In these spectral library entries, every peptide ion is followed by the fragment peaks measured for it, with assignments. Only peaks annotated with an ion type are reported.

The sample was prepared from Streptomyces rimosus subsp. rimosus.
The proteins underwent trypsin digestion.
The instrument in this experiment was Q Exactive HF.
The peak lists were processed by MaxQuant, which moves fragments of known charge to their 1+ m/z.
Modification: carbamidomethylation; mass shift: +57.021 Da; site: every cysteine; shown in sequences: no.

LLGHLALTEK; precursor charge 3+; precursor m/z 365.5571
• 84.045; 4 immonium E-H2O
• 84.082; 11 immonium K-NH3
• 86.097; 100 immonium L/I
• 102.056; 4 immonium E
• 110.072; 21 immonium H
• 129.103; 12 y1-H2O
• 130.087; 8 y1-NH3
• 147.113; 13 y1
• 199.181; 8 a2
• 258.145; 3 y2-H2O
• 276.155; 3 y2
• 308.173; 9 internal-LGH
• 322.188; 2 internal-HLA
• 377.204; 3 y3
• 379.210; 2 internal-GHLA
• 434.749; 5 y8++
• 491.290; 5 y9++
• 561.326; 7 y5
• 674.408; 8 y6
• 811.469; 10 y7
Probability correct: 0.99

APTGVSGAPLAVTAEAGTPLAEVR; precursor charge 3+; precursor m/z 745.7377
• 157.134; 10 internal-LA-CO
• 169.098; 4 b2
• 171.114; 5 internal-AV
• 173.093; 14 internal-TA
• 175.120; 15 y1
• 183.114; 11 internal-VT-H2O
• 183.150; 6 internal-PL-CO
• 185.130; 12 internal-LA
• 201.088; 11 internal-AE
• 201.124; 6 internal-VT
• 211.145; 7 internal-PL
• 274.189; 17 y2
• 282.182; 7 internal-APL
• 302.136; 11 internal-TAE
• 355.201; 5 internal-PTGV
• 474.271; 6 y4
• 570.292; 11 b7
• 623.314; 5 b8-H2O
• 641.328; 35 b8
• 667.379; 6 y6-NH3
• 684.406; 76 y6
• 738.381; 14 b9
• 785.455; 18 y7
• 824.466; 25 y8-H2O
• 842.475; 100 y8
• 851.465; 67 b10
• 895.504; 19 y9-H2O
• 913.512; 54 y9
• 922.502; 100 b11
• 1021.572; 33 b12
• 1024.544; 20 y10-H2O
• 1042.556; 38 y10
• 1095.588; 10 y11-H2O
• 1104.610; 63 b13-H2O
• 1113.602; 17 y11
• 1122.611; 4 b13
• 1175.647; 20 b14-H2O
• 1196.629; 11 y12-H2O
• 1214.637; 17 y12
Probability correct: 0.98

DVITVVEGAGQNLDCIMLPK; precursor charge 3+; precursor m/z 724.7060
• 171.150; 5 internal-VV-CO
• 173.129; 14 internal-TV-CO
• 186.088; 10 internal-GQ
• 187.108; 76 a2
• 197.129; 13 internal-IT-H2O
• 199.145; 4 internal-VV
• 200.140; 4 internal-NL-CO
• 201.124; 21 internal-TV
• 215.103; 61 b2
• 215.137; 11 internal-IT
• 226.156; 14 y2-H2O
• 228.135; 4 internal-NL
• 229.119; 10 internal-VE
• 244.166; 100 y2
• 274.123; 4 internal-CI
• 276.065; 4 internal-DC
• 286.140; 10 internal-VEG
• 296.198; 14 internal-VIT-H2O
• 300.193; 8 a3
• 314.144; 4 internal-GAGQ
• 314.206; 4 internal-VIT
• 328.187; 21 b3
• 357.250; 27 y3
• 385.208; 4 internal-VVEG
• 389.150; 19 internal-LDC
• 405.163; 8 internal-CIM
• 411.225; 54 b4-H2O
• 429.236; 22 b4
• 488.292; 17 y4
• 510.294; 37 b5-H2O
• 520.190; 16 internal-DCIM
• 528.308; 8 b5
• 601.375; 7 y5
• 627.376; 6 b6
• 761.406; 22 y6
• 876.433; 55 y7
• 989.519; 20 y8
• 1103.561; 26 y9
• 1214.590; 3 y10-NH3
• 1271.611; 4 y11-NH3
• 1288.640; 17 y11
• 1359.680; 4 y12
• 1416.701; 15 y13
Probability correct: 0.99